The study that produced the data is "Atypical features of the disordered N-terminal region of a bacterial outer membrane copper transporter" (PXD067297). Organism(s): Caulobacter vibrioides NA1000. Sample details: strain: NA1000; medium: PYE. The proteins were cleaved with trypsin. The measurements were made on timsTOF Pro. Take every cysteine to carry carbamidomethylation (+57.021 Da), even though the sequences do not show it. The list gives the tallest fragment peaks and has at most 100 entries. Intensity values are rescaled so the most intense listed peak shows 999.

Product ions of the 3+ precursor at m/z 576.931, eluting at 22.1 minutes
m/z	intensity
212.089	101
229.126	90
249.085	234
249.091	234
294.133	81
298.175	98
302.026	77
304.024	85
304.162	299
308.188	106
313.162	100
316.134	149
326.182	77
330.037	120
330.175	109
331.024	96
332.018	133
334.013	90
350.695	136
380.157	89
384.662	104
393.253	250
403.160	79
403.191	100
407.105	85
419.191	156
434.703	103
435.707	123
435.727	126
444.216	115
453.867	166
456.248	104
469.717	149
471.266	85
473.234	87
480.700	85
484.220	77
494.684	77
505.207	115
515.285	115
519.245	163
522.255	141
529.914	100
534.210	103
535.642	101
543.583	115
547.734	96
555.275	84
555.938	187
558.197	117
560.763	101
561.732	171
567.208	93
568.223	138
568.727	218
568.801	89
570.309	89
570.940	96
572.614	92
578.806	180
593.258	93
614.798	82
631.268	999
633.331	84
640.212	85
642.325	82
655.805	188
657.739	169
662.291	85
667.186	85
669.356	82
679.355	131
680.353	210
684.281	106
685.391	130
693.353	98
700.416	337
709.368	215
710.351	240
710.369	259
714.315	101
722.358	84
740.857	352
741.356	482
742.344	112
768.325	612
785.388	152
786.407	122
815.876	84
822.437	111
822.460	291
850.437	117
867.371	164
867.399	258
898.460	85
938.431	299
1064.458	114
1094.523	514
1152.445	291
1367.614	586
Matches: {"TM(ox)LGDTGVAVHPDDER": "near certain, 99%"}
Cleavages seen: 12 of 15; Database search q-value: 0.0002; From protein: Valine--tRNA ligase (valS, Q9A8N3); Location: 241-256; Organism: Caulobacter vibrioides; Specificity: one end was not made by the enzyme
Marked peaks: 631.27 y5, 768.33 y6, 1367.61 y13, 1094.52 y10, 741.36 y14++ isotope, 740.86 y14++, 304.16 y2, 938.43 y8, 867.40 y7, 249.09 b2, 655.81 b13++, 519.25 y9++, 419.19 b4, 316.13 y5++, 469.72 y8++, 384.66 y6++, 534.21 y4, 298.18 b3-CH4SO, 570.94 parent-H2O+++